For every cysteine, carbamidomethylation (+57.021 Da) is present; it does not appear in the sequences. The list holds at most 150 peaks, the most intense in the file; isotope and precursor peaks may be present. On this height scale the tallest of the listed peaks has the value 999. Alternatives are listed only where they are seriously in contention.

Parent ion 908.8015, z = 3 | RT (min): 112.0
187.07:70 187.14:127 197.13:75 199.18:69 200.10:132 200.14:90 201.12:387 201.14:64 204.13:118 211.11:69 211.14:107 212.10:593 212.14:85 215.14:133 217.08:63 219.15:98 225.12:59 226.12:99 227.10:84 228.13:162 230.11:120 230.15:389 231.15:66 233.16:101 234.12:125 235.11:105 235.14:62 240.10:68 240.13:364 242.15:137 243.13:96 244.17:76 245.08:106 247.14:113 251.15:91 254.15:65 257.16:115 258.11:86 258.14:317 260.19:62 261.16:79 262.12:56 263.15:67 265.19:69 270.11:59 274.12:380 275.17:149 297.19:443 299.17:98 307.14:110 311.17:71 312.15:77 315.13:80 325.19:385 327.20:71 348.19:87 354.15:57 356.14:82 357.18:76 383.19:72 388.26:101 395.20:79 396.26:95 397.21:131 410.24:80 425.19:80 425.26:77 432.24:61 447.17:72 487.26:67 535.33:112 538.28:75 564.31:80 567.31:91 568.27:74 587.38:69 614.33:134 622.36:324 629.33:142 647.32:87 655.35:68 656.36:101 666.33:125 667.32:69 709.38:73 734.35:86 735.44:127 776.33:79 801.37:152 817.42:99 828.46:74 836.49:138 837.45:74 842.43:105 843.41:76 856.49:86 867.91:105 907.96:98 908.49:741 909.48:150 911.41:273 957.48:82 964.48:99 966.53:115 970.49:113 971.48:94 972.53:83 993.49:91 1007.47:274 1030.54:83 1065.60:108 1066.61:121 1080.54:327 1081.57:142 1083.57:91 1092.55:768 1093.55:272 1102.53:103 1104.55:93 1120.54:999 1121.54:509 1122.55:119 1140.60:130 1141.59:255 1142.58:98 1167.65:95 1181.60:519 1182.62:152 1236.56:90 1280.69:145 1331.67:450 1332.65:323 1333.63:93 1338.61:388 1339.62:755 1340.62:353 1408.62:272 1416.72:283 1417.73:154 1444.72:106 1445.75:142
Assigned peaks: 275.17 y2, 388.26 y3, 535.33 y4, 622.36 y5, 735.44 y6, 836.49 y7, 1080.54 y9, 1181.60 y10, 1280.69 y11, 274.12 b2, 1007.47 b8, 1120.54 b9, 666.33 b12²⁺, 1444.72 b13, 257.16 y2-H2O, 258.14 y2-NH3, 410.24 y7-NH3²⁺, 1102.53 b9-H2O, 1092.55 a9, 1416.72 a13, 212.10 internal PGG, 228.13 internal GGI, 325.19 internal LPGG, 327.20 internal GGIV, 348.19 internal LSF, 447.17 internal TDET, 1093.55 a9 M+1, 1121.54 b9 M+1, 1122.55 b9 M+2, 1417.73 a13 M+1
Likeliest peptide: LCIFDRDSLPGGIVTDETLSFIQK (0.99)
Mass error: -0.5 ppm
Explained intensity: 35%
Backbone bonds with an ion: 13 of 23
From protein: Interleukin-1 receptor accessory protein (IL1RAP, Q9NPH3)
Protein positions: 437-460
Measured neutral mass: 2723.383 Da
Residues whose order the peaks leave open: L1-C2, I3-S8, P10-G12, D16-E17, Q23-K24

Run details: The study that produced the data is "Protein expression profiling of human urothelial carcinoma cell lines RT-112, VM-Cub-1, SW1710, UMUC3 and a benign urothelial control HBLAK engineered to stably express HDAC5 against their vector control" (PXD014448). The sample is from Homo sapiens. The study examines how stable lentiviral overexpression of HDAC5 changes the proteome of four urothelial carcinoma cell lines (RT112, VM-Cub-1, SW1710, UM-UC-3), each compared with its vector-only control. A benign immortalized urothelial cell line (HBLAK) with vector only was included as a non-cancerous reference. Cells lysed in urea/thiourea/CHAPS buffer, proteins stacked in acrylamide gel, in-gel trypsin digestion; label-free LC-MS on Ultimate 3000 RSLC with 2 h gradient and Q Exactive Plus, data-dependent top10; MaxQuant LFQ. Recorded for this sample: strain: VM-CUB-1; material: cultured cells; genotype: empty vector control; health: urothelial carcinoma; medium: DMEM GlutaMAX with 10% fetal calf serum. The peptides come from proteins digested with trypsin. How were the ions fragmented? By HCD.